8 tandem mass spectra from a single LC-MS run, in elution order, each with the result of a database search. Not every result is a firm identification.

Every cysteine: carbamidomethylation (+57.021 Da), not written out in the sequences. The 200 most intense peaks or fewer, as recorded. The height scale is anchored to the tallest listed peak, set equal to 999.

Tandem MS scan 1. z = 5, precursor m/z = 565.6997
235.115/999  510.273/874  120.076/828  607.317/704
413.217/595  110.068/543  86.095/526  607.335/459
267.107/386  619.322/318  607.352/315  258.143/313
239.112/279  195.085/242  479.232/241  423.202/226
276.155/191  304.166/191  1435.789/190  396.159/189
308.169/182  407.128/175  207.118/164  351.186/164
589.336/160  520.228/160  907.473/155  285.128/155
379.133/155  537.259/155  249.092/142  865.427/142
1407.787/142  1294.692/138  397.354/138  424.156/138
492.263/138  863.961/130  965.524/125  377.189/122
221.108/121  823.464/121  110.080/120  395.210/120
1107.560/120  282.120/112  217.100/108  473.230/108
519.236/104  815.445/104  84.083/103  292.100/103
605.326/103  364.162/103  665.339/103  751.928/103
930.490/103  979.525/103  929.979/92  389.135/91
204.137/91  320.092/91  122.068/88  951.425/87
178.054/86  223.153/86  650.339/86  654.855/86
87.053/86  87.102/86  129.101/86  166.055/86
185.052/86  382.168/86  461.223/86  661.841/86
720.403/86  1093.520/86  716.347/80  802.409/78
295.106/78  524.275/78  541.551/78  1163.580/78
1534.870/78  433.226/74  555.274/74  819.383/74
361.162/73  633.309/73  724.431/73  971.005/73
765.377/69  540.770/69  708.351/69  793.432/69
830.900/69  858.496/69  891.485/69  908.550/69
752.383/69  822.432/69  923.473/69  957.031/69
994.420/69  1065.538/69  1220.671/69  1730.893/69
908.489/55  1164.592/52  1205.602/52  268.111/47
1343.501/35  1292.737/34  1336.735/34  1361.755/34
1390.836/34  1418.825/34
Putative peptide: NN[+0.9840]GHLIEGDRPNRGEVVVFIPPHEK
Confidence: strong, 90%
Lower-ranked matches: N[+0.9840]NGHLIEGDRPNRGEVVVFIPPHEK [very weak, 5%]
Precursor error: +7.2 ppm
Backbone bonds with an ion: 13 of 24
Species: Helicobacter pylori
Peak labels for the first candidate: 276.155 [y2], 413.217 [y3], 207.118 [y3^2+], 510.273 [y4], 607.317 [y5], 304.166 [y5^2+], 720.403 [y6], 424.156 [b4], 537.259 [b5], 650.339 [b6], 951.425 [b9], 1107.560 [b10], 830.900 [b15^2+], 929.979 [b17^2+], 979.525 [b18^2+], 129.101 [y1-H2O], 258.143 [y2-H2O], 395.210 [y3-H2O], 492.263 [y4-H2O], 589.336 [y5-H2O], 802.409 [y14-NH3^2+], 407.128 [b4-NH3], 519.236 [b5-H2O], 520.228 [b5-NH3], 633.309 [b6-NH3], 819.383 [b8-NH3], 971.005 [b18-NH3^2+], 87.053 [a1], 364.162 [internal PHE], 423.202 [internal N[+0.9840]GHL], 461.223 [internal PPHE], 84.083 [imm K-NH3], 86.095 [imm L/I], 930.490 [b17^2+ M+1]

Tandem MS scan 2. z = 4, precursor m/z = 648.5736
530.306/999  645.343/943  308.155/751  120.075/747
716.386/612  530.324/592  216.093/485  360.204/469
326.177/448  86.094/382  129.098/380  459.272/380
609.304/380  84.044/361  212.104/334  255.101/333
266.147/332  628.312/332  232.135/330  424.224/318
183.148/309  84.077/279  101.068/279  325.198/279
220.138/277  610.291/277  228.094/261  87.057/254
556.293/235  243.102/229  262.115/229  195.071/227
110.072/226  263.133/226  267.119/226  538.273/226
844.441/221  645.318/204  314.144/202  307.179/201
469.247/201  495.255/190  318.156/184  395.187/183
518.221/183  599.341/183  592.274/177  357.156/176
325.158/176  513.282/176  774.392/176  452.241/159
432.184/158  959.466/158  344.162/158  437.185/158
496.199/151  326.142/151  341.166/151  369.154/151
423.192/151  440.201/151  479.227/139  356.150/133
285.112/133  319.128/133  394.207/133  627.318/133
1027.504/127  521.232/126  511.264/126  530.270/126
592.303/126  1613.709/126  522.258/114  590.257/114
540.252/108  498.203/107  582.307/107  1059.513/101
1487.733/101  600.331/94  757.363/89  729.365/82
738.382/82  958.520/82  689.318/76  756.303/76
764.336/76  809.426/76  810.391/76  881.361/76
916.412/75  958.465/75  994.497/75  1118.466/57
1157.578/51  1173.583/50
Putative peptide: NPISGSAFNSATGSQLTNQAN[+0.9840]AVQGR
Confidence: very strong, 99%
Precursor error: +10.8 ppm
Backbone bonds with an ion: 15 of 25
Species: Helicobacter pylori
Peak labels: 232.135 [y2], 360.204 [y3], 459.272 [y4], 530.306 [y5], 645.343 [y6], 716.386 [y7], 844.441 [y8], 958.465 [y9], 1059.513 [y10], 530.270 [y10^2+], 212.104 [b2], 325.198 [b3], 469.247 [b5], 556.293 [b6], 627.318 [b7], 774.392 [b8], 513.282 [y5-NH3], 628.312 [y6-NH3], 195.071 [b2-NH3], 307.179 [b3-H2O], 308.155 [b3-NH3], 394.207 [b4-H2O], 395.187 [b4-NH3], 538.273 [b6-H2O], 609.304 [b7-H2O], 610.291 [b7-NH3], 757.363 [b8-NH3], 87.057 [a1], 344.162 [internal TNQ], 84.044 [imm Q-NH3], 86.094 [imm L/I]

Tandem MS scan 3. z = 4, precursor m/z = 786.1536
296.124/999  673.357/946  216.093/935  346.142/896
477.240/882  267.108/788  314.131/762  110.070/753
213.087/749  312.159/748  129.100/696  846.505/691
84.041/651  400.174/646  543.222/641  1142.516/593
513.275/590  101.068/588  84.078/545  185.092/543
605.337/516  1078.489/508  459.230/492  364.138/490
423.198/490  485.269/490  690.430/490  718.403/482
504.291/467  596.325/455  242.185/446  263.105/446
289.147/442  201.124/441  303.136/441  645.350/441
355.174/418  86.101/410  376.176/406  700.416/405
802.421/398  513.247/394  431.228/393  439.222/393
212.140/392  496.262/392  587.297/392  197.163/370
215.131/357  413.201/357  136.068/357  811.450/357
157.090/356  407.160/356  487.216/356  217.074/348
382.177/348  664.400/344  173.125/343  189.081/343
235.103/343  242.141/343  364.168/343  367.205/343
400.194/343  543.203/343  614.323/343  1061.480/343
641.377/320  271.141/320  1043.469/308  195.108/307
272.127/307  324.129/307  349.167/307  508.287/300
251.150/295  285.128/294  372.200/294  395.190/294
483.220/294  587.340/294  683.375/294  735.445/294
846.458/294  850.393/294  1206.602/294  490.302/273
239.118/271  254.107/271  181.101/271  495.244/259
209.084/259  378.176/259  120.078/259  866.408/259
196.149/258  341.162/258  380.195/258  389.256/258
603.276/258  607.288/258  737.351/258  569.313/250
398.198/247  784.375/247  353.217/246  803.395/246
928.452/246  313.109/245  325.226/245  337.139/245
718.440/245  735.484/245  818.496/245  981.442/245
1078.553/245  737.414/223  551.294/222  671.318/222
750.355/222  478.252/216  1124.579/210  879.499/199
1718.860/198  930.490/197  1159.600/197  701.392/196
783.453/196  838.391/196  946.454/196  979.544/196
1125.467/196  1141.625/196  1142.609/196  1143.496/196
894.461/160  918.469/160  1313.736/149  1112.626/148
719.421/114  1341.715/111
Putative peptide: KIFDTIQPDTVTPSSQIKPGM[+15.9949]GQLHEGSN
Confidence: strong, 85%
Lower-ranked matches: another sequence or form [very weak, 15%]
Precursor error: +12.9 ppm
Backbone bonds with an ion: 10 of 28
Peak labels: 543.222 [y5], 784.375 [y7], 1142.516 [y11], 918.469 [y26^3+], 242.185 [b2], 389.256 [b3], 504.291 [b4], 605.337 [b5], 718.403 [b6], 846.458 [b7], 1159.600 [b10], 263.105 [y5-H2O^2+], 981.442 [y10-CH4SO], 1078.489 [y11-CH4SO], 1125.467 [y11-NH3], 1206.602 [y12-CH4SO], 1718.860 [y17-CH4SO], 587.340 [b5-H2O], 700.416 [b6-H2O], 701.392 [b6-NH3], 1141.625 [b10-H2O], 1142.609 [b10-NH3], 1341.715 [b12-H2O], 690.430 [a6], 110.070 [imm H]

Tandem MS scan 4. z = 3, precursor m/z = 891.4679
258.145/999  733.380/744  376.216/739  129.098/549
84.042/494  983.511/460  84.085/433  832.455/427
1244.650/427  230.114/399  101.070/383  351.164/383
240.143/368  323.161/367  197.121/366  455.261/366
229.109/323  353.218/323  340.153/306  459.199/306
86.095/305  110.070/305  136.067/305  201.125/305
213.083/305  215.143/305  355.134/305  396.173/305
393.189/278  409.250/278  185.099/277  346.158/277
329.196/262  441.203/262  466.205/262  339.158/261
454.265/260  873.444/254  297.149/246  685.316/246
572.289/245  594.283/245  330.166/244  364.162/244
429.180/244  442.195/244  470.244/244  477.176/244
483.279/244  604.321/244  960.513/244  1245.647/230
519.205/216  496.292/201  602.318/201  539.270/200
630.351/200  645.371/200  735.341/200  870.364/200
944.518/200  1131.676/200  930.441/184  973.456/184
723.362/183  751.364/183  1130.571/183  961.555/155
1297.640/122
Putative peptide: KETISAQN[+0.9840]GAQGQLNGLQVEDLTQK with an M+1 precursor
Confidence: strong, 85%
Lower-ranked matches: another sequence or form [very weak, 15%]
Backbone bonds with an ion: 11 of 24
Peak labels: 376.216 [y3], 604.321 [y5], 733.380 [y6], 832.455 [y7], 960.513 [y8], 1130.571 [y10], 1244.650 [y11], 258.145 [b2], 630.351 [b6], 873.444 [b8], 930.441 [b9], 240.143 [b2-H2O], 454.265 [b4-H2O], 455.261 [b4-NH3], 983.511 [b10-H2O], 1297.640 [b13-NH3], 330.166 [internal DLT], 84.042 [imm E-H2O], 86.095 [imm L/I], 101.070 [imm Q], 1245.647 [y11 M+1]

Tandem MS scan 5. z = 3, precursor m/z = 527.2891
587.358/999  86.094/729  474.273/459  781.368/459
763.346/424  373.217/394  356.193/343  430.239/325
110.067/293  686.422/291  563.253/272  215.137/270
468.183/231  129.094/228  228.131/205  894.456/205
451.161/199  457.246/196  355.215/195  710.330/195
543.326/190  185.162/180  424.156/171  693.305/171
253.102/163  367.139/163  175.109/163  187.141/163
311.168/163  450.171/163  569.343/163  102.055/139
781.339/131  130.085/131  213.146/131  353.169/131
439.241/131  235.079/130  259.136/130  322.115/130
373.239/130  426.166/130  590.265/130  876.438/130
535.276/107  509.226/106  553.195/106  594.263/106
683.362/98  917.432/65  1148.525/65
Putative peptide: N[+0.9840]NHTIEALVITPTR
Confidence: moderate, 65%
Lower-ranked matches: NN[+0.9840]HTIEALVITPTR [very weak, 30%]
Species: Helicobacter pylori
Peak labels for the first candidate: 373.217 [y3], 474.273 [y4], 587.358 [y5], 686.422 [y6], 367.139 [b3], 468.183 [b4], 710.330 [b6], 781.339 [b7], 894.456 [b8], 259.136 [y2-NH3], 355.215 [y3-H2O], 356.193 [y3-NH3], 457.246 [y4-NH3], 569.343 [y5-H2O], 450.171 [b4-H2O], 451.161 [b4-NH3], 563.253 [b5-H2O], 693.305 [b6-NH3], 763.346 [b7-H2O], 876.438 [b8-H2O], 215.137 [internal TI], 86.094 [imm L/I], 102.055 [imm E]

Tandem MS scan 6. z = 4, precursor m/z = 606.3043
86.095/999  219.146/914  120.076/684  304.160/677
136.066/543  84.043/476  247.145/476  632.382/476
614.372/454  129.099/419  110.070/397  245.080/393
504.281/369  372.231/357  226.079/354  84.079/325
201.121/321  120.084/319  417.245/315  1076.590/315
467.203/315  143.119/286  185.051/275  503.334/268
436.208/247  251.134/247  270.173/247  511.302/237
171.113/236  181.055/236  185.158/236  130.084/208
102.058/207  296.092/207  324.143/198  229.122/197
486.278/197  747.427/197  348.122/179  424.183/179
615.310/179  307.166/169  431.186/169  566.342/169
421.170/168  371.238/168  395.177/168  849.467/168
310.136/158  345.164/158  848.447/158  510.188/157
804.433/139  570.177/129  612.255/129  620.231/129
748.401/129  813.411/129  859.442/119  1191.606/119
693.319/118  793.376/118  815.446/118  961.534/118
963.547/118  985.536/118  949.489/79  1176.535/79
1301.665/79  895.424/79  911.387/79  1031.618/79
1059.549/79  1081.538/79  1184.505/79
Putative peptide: FVGLVIDEDNQDDLTDERISK with an M+1 precursor
Confidence: moderate, 65%
Lower-ranked matches: FVGLVIDEDN[+0.9840]QDDLTDERISK [very weak, 25%]; FVGLVIDEDNQ[+0.9840]DDLTDERISK [very weak, 5%]
Species: Helicobacter pylori
Peak labels for the first candidate: 503.334 [y4], 632.382 [y5], 747.427 [y6], 848.447 [y7], 961.534 [y8], 1076.590 [y9], 1191.606 [y10], 1059.549 [y18^2+], 247.145 [b2], 304.160 [b3], 417.245 [b4], 130.084 [y1-NH3], 614.372 [y5-H2O], 1301.665 [y11-H2O], 120.084 [a1], 219.146 [a2], 486.278 [internal ERIS], 84.043 [imm E-H2O], 84.079 [imm K-NH3], 86.095 [imm L/I], 102.058 [imm E]

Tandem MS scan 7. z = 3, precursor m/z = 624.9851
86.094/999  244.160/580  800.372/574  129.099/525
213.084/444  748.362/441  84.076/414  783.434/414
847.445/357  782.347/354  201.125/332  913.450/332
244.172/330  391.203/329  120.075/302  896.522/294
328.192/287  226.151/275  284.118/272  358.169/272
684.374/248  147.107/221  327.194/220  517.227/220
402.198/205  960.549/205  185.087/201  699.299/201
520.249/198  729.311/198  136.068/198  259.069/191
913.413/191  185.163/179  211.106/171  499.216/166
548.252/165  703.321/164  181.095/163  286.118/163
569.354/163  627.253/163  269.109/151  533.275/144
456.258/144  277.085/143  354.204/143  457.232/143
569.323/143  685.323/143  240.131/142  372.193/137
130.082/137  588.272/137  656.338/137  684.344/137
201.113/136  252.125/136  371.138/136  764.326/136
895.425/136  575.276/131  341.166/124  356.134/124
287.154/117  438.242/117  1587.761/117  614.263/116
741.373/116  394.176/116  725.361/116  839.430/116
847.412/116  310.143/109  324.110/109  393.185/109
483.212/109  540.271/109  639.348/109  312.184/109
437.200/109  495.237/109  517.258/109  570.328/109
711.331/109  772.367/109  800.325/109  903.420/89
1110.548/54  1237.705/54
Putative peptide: N[+0.9840]GDKTPDAILVDIEM[+15.9949]PK
Confidence: very strong, 98%
Precursor error: +7.9 ppm
Backbone bonds with an ion: 10 of 16
Peak labels: 244.160 [y2], 391.203 [y3], 520.249 [y4], 748.362 [y6], 847.412 [y7], 960.549 [y8], 517.227 [b5], 614.263 [b6], 729.311 [b7], 800.325 [b8], 913.413 [b9], 457.232 [b9^2+], 130.082 [y1-NH3], 783.434 [y7-CH4SO], 896.522 [y8-CH4SO], 499.216 [b5-H2O], 782.347 [b8-H2O], 895.425 [b9-H2O], 328.192 [internal LVD], 402.198 [internal GDKT], 86.094 [imm L/I]

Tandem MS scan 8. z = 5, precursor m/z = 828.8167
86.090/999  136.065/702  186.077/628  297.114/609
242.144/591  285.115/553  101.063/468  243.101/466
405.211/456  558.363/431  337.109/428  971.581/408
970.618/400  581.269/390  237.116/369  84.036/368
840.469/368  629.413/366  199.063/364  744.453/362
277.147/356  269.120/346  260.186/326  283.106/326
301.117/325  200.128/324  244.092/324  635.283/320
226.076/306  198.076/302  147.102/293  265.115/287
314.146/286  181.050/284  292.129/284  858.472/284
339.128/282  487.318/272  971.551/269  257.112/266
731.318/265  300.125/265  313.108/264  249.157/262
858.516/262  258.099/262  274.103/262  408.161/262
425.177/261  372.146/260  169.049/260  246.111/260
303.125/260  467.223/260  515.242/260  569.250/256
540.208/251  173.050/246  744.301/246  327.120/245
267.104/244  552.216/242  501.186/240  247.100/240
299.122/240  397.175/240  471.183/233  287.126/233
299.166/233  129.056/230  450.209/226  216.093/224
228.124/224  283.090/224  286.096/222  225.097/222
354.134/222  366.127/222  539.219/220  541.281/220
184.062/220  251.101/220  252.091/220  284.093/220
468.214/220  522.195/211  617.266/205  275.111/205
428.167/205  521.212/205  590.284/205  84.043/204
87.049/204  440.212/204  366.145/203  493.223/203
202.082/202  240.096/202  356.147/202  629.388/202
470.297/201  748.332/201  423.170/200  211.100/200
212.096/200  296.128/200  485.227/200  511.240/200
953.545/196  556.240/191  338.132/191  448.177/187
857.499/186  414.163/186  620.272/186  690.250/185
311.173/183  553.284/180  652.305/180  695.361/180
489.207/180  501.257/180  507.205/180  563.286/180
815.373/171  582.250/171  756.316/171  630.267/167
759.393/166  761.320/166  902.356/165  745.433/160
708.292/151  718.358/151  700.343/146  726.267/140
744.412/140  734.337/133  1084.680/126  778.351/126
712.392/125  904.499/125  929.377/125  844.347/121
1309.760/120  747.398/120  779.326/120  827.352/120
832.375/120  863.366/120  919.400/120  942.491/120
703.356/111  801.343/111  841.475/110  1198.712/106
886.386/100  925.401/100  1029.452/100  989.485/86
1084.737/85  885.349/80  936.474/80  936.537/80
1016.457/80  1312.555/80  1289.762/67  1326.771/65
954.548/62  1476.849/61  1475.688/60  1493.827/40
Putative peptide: NGASGTSDATGQNGQTYSQSAIQYLQGQQNILNN[+0.9840]AANLLK
Confidence: weak, 45%
Lower-ranked matches: NGASGTSDATGQNGQTYSQSAIQYLQGQQNILN[+0.9840]NAANLLK [very weak, 10%]; another sequence or form [weak, 45%]
Peak labels for the first candidate: 260.186 [y2], 487.318 [y4], 558.363 [y5], 629.388 [y6], 744.453 [y7], 858.472 [y8], 971.551 [y9], 1198.712 [y11], 1326.771 [y12], 243.101 [b3], 690.250 [b8], 761.320 [b9], 919.400 [b11], 470.297 [y4-NH3], 1309.760 [y12-NH3], 225.097 [b3-H2O], 226.076 [b3-NH3], 313.108 [b4-NH3], 471.183 [b6-NH3], 744.301 [b9-NH3], 844.347 [b10-H2O], 902.356 [b11-NH3], 1029.452 [b12-H2O], 84.043 [imm Q-NH3]

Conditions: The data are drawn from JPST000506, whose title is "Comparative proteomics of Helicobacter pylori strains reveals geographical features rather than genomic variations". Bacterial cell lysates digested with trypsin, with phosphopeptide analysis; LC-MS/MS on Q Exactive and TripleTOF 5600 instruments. Proteolysis: trypsin.